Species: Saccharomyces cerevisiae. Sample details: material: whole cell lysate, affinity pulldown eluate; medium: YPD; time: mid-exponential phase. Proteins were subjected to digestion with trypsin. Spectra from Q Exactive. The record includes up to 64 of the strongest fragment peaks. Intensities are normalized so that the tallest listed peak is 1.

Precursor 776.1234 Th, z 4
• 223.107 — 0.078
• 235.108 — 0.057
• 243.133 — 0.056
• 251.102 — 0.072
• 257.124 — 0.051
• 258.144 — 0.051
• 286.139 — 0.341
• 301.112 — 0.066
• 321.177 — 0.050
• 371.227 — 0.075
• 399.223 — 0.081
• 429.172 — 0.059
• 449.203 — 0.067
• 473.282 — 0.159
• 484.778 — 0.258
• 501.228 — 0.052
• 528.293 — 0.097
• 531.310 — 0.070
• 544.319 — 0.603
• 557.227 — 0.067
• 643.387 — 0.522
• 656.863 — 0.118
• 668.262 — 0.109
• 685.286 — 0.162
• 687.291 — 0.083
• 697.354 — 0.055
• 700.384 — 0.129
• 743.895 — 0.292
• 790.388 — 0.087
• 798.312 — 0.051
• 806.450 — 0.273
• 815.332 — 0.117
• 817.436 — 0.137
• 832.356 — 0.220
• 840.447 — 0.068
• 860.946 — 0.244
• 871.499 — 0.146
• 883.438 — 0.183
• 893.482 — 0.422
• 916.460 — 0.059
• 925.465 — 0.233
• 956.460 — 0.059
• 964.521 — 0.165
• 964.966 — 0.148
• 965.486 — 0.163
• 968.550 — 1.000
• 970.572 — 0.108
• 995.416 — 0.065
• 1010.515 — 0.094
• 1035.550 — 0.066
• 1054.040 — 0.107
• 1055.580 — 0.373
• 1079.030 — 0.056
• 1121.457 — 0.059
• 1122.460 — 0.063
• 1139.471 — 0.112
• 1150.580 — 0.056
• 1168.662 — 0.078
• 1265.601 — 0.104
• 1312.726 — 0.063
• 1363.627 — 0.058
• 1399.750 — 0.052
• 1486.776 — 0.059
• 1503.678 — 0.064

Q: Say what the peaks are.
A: 321.177 y3 +SSK | 531.310 y5 +PL | 871.499 y8 +PSR | 968.550 y9 +P | 484.778 y9 2+ | 1055.580 y10 +S | 528.293 y10 2+ | 1168.662 y11 +L | 1312.726 y13 +GS | 656.863 y13 2+ | 1399.750 y14 +S | 700.384 y14 2+ | 1486.776 y15 +S | 743.895 y15 2+ | 817.436 y16 2+ +F | 860.946 y17 2+ +S | 925.465 y18 2+ +E | 1010.515 y20 2+ +GL | 1054.040 y21 2+ +S | 301.112 b3 +NAD | 429.172 b4 +Q | 557.227 b5 +Q | 685.286 b7 +GA | 832.356 b8 +F | 995.416 b9 +Y | 1139.471 b11 +SG | 916.460 y18-H2O 2+ | 668.262 b7-NH3 | 815.332 b8-NH3 | 1121.457 b11-H2O | 1122.460 b11-NH3 | 223.107 int. YS-CO | 235.108 int. SF | 243.133 int. LE | 251.102 int. YS | 257.124 int. QQ | 258.144 int. SGL

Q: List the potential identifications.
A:
  NADQQGAFYSGLESFSSGSLSPPSRPLSSK (0.99)